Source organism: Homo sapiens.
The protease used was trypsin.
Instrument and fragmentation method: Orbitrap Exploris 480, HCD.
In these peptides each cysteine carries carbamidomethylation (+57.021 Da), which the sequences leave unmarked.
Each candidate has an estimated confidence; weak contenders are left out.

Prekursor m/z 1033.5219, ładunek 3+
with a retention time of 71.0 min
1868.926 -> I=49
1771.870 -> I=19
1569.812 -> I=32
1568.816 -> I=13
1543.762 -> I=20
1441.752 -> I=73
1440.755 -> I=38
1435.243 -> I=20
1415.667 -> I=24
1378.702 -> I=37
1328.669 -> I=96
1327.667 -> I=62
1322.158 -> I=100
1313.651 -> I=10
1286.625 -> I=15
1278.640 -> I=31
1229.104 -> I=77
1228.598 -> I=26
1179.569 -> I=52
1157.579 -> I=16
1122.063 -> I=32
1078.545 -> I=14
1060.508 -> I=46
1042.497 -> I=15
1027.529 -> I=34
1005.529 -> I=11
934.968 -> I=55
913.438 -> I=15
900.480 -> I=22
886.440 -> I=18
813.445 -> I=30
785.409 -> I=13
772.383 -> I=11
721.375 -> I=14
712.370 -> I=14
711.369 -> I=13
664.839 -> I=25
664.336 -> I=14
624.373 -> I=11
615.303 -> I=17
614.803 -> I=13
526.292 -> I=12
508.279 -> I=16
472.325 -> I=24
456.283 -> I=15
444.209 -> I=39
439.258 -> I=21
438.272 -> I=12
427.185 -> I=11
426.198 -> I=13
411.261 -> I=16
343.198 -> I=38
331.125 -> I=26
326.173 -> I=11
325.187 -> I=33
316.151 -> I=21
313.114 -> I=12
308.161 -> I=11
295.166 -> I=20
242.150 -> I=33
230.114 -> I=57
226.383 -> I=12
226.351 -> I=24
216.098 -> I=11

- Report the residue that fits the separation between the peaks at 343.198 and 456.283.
  The residue mass of leucine or isoleucine (L/I) is 113.084, which matches the gap of 113.085.

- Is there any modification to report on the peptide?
  Nope.

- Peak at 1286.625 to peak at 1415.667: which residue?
  Peak-to-peak difference 129.042; matches glutamate (E), residue mass 129.043.

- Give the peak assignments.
  y4 at 472.325; y7 +PED at 813.445; y8 +S at 900.480; y10 +EQ at 1157.579; y11 +E at 1286.625; y12 +E at 1415.667; y13 +K at 1543.762; y13(2+) at 772.383; y15 +EV at 1771.870; y15(2+) at 886.440; y16 +P at 1868.926; y16(2+) at 934.968; y19(2+) +SSL at 1078.545; y20(2+) +S at 1122.063; y21(2+) +D at 1179.569; y22(2+) +V at 1229.104; y23(2+) +V at 1278.640; y24(2+) +S at 1322.158; y25(2+) +I at 1378.702; y26(2+) +L at 1435.243; b2 +QT at 230.114; b3 +L at 343.198; b4 +I at 456.283; y24-17(2+) at 1313.651; b3-18 at 325.187; b3-17 at 326.173; b4-18 at 438.272; b4-17 at 439.258; b5-17 at 526.292; b6-18 at 624.373; precursor-18(3+) at 1027.529; QS internal at 216.098

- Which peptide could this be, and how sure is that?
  {"QTLISVVDSSSLPEVKEEEQSPEDALLR": "90%"}

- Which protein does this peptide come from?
  SUN domain-containing ossification factor (SUCO, Q9UBS9), residues 851 to 878.

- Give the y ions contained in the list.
  y4, y7, y8, y10, y11, y12, y13, y15, y16, y19, y20, y21, y22, y23, y24, y25 and y26.